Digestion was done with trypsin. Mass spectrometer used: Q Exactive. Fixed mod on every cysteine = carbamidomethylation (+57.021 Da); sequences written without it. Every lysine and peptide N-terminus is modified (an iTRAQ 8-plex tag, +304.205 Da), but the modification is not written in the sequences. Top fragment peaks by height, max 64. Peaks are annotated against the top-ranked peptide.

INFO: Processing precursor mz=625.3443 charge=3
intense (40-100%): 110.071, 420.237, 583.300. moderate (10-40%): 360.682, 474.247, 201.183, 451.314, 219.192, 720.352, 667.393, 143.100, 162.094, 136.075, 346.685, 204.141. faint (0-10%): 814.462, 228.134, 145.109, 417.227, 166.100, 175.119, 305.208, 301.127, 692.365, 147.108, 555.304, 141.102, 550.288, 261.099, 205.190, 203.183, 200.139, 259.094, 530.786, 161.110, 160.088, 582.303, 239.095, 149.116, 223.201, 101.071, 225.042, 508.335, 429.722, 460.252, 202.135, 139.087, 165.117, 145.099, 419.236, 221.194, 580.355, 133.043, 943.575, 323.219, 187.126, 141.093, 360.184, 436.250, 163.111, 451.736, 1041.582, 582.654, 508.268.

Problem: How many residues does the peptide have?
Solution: It contains 10 residues.

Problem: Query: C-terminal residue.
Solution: Residue: lysine (K).

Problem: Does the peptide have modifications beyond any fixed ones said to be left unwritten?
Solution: None.

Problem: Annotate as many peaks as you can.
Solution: 451.31 (y1 +K), 580.36 (y2 +E), 667.39 (y3 +S), 814.46 (y4 +F), 1041.58 (y6 +NL), 420.24 (b1 +D), 583.30 (b2 +Y), 720.35 (b3 +H), 360.68 (b3^2), 417.23 (b4^2 +I), 474.25 (b5^2 +N), 530.79 (b6^2 +L), 555.30 (a2), 692.37 (a3), 200.14 (internal-IN-CO), 228.13 (internal-IN), 301.13 (internal-YH), 110.07 (immonium H), 136.08 (immonium Y)

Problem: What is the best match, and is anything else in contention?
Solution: {"DYHINLFSEK": "99%"}

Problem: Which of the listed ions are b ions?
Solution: b1, b2, b3, b4, b5 and b6.